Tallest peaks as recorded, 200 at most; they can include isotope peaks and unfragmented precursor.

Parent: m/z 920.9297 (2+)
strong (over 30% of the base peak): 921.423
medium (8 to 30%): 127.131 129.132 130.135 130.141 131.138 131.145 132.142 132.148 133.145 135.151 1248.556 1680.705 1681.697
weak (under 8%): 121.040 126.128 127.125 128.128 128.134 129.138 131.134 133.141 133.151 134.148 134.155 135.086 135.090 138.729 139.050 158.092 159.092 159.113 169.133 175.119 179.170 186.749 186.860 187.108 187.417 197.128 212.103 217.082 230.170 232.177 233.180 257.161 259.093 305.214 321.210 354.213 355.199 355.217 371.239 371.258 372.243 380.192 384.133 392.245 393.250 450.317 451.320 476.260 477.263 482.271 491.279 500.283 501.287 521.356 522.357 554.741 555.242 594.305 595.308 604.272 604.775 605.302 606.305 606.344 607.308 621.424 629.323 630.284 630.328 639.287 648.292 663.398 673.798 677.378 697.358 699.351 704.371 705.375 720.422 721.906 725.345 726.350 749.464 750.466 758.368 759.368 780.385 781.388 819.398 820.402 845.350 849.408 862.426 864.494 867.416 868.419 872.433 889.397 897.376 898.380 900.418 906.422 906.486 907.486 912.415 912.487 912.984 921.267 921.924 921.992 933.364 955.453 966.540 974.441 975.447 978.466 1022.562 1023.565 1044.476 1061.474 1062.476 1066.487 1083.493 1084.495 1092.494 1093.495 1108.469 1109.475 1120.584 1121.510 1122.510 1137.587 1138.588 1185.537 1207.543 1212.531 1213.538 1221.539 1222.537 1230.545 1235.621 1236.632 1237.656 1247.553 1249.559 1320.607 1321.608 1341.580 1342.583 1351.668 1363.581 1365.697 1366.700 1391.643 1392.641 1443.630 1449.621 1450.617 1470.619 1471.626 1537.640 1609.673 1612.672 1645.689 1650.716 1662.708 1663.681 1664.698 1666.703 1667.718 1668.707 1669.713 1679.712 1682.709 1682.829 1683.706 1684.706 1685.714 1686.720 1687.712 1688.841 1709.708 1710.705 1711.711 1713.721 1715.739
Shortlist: {"(+304.21)-SSDWSSEEEEPVR": 0.99}
Modifications: a TMTpro tag on the N-terminus | Calculated mass: 1839.8447 Da | Intensity explained: 44% | Bonds covered: 9 of 12 | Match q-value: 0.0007 | Protein: Atlastin-1 (Atl1, Q8BH66) | Location: 18-30 | Observed mass: 1839.845 Da | Residues the ladder does not order: S2-D3, S6-E7, P11-V12
Assigned peaks:
126.128  reporter
127.125  reporter
127.131  reporter
128.128  reporter
128.134  reporter
129.132  reporter
129.138  reporter
130.135  reporter
130.141  reporter
131.134  reporter
131.138  reporter
131.145  reporter
132.142  reporter
132.148  reporter
133.141  reporter
133.145  reporter
133.151  reporter
134.148  reporter
134.155  reporter
135.151  reporter
158.092  y1-17
159.092  immonium W
175.119  y1
257.161  y2-17
305.214  cleaved tag
354.213  y3-17
355.217  y3-17 isotope
371.239  y3
372.243  y3 isotope
392.245  b1
393.250  b1 isotope
482.271  y4-18
500.283  y4
501.287  y4 isotope
594.305  b3
595.308  b3 isotope
629.323  y5
630.328  y5 isotope
758.368  y6
759.368  y6 isotope
780.385  b4
781.388  b4 isotope
849.408  b5-18
867.416  b5
868.419  b5 isotope
912.415  precursor-17^2+
974.441  y8
1061.474  y9
1083.493  b7
1084.495  b7 isotope
1212.531  b8
1213.538  b8 isotope
1247.553  y10
1341.580  b9
1449.621  y12
1470.619  b10
Probable co-eluting peptide: (+304.21)-ADDPTMGEGPDK(+304.21) (2+, m/z 920.96): y1 451.320, b2 491.279, b3 606.305, y3 663.398, y4 720.422, y6 906.486, b8 1121.510, y9 1235.621

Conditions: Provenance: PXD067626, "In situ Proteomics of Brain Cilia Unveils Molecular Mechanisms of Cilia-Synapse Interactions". Sample species: Mus musculus. Enzyme: trypsin. Fragmentation type: HCD.